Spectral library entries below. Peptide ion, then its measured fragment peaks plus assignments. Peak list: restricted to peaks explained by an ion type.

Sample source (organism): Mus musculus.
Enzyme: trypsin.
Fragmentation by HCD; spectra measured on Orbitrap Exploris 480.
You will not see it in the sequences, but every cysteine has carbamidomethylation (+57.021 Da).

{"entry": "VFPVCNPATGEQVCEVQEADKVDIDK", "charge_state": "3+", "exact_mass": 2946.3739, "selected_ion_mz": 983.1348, "mzs": [901.088, 1116.030, 1253.066, 219.150, 1351.132, 169.134, 120.081, 1173.053, 471.203, 247.144, 197.129, 357.159, 981.460, 1031.987, 950.109, 1160.578, 1107.513, 1548.726, 490.251, 262.140, 903.479, 1164.529, 1068.021, 344.196, 1244.562, 275.081, 375.225, 147.113, 129.102, 1259.636, 1067.511, 1143.558, 639.296, 1388.696, 1342.618, 888.428, 133.043, 1058.504, 775.368, 1107.026, 832.442, 774.863], "intensities": [100, 75, 34, 32, 29, 25, 22, 21, 20, 19, 18, 18, 16, 13, 13, 12, 10, 10, 10, 10, 9, 9, 9, 9, 8, 8, 8, 8, 7, 7, 6, 5, 5, 5, 5, 5, 5, 4, 4, 4, 4, 4], "annotation": ["y24+++", "y20++", "y22++", "a2", "y24++", "int(PV-CO)", "imm(F)", "y21++", "int(PVCN)", "b2", "int(PV)", "int(PVC)", "y17++", "y18++", "y25+++", "y10", "y20-NH3++", "y13", "y4", "y2", "y8", "y21-NH3++", "y19++ iso1", "b3", "y22-NH3++", "int(CN)", "y3", "y1", "y1-H2O", "y11", "y19++", "y10-NH3", "int(PVCNPA)", "y12", "y24-NH3++", "y15++", "imm(C(cam))", "y19-H2O++", "y13++ iso1", "y20-H2O++", "y7", "y13++"]}
Confidence in the match: 99%

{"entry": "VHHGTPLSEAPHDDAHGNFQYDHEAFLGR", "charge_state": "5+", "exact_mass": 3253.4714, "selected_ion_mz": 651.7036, "mzs": [742.663, 237.135, 110.071, 838.372, 710.649, 563.331, 777.363, 415.221, 710.315, 604.879, 692.373, 532.262, 315.163, 648.497, 766.341, 470.737, 829.432, 747.338, 587.945, 809.353, 514.255, 492.294, 209.140, 374.195, 648.298, 195.088, 996.428, 908.417, 604.476, 306.156, 479.740, 958.473, 604.678, 371.703], "intensities": [100, 77, 64, 53, 46, 38, 33, 33, 26, 26, 25, 23, 21, 21, 20, 20, 18, 17, 16, 16, 16, 15, 15, 15, 15, 15, 14, 14, 14, 14, 14, 13, 13, 12], "annotation": ["y19+++", "b2", "imm(H)", "y22+++", "y18+++ iso1", "y5", "y13++", "b8++", "y18+++", "y27^5 iso2", "y6", "b5", "b6++", "prec-NH3^5 iso1", "y20+++", "b9-H2O++", "b8", "b14++", "y15+++", "b22+++", "b5-H2O", "y4", "a2", "b3", "prec-NH3^5", "int(HG)", "y17++", "y24+++", "y27^5", "b6-H2O++", "b9++", "b9", "y27^5 iso1", "b7++"]}
Confidence in the match: 99%

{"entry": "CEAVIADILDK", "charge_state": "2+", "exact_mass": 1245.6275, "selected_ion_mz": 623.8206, "mzs": [787.458, 361.118, 957.562, 290.080, 133.043, 262.086, 674.368, 886.529, 129.102, 147.113, 460.185, 130.086, 603.337, 262.141, 375.227, 413.239], "intensities": [100, 99, 93, 77, 63, 60, 55, 53, 47, 36, 21, 21, 20, 20, 19, 17], "annotation": ["y7", "b3", "y9", "b2", "a1", "a2", "y6", "y8", "y1-H2O", "y1", "b4", "y1-NH3", "y5", "y2", "y3", "int(EAVI)"]}
Confidence in the match: 99%